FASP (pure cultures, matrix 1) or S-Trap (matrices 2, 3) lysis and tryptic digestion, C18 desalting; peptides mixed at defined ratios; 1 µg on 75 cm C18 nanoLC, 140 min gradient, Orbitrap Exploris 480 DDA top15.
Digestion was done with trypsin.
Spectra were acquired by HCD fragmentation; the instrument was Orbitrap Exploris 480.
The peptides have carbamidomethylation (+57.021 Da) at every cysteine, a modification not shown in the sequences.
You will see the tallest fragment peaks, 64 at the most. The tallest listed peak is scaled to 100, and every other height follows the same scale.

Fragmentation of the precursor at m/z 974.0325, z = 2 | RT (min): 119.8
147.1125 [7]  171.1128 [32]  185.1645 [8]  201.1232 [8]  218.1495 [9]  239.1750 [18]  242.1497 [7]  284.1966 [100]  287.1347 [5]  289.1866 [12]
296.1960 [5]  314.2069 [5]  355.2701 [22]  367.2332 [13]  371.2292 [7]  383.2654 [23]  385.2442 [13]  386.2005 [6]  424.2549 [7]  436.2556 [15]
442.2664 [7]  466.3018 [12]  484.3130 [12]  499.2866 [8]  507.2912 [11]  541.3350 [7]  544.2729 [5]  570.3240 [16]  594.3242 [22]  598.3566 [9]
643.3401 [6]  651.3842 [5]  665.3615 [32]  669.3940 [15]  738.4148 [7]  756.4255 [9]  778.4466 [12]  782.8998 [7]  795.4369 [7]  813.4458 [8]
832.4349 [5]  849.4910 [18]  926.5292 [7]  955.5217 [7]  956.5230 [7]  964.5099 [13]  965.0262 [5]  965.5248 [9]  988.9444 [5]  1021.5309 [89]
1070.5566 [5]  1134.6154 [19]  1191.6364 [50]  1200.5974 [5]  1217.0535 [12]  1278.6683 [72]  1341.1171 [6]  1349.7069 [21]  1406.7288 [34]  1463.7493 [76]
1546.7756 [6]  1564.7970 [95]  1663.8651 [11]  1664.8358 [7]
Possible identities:
1. VALVTGGASGIGDAIASAFAAK (0.99)
Monoisotopic mass: 1946.0473 Da | Mass error: +1.6 ppm | Bond coverage: 20 of 21 | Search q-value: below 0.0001 | Observed mass: 1946.050 Da
Assigned peaks: 147.1125: y1 | 171.1128: b2 | 201.1232: y2-NH3 | 218.1495: y2 | 284.1966: b3 | 287.1347: int(TGGA) | 289.1866: y3 | 296.1960: int(LVT-H2O) | 314.2069: int(LVT) | 355.2701: a4 | 371.2292: int(LVTG) | 383.2654: b4 | 385.2442: int(ALVT) | 436.2556: y4 | 466.3018: b5-H2O | 484.3130: b5 | 507.2912: y5 | 541.3350: b6 | 594.3242: y6 | 598.3566: b7 | 651.3842: b8-H2O | 665.3615: y7 | 669.3940: b8 | 738.4148: b9-H2O | 756.4255: b9 | 778.4466: y8 | 782.8998: y18++ | 795.4369: b10-H2O | 813.4458: b10 | 832.4349: y19++ | 849.4910: y9 | 926.5292: b11 | 964.5099: y10 | 965.0262: p-H2O++ | 965.5248: p-NH3++ | 1021.5309: y11 | 1134.6154: y12 | 1191.6364: y13 | 1278.6683: y14 | 1349.7069: y15 | 1406.7288: y16 | 1463.7493: y17 | 1546.7756: y18-H2O | 1564.7970: y18 | 1663.8651: y19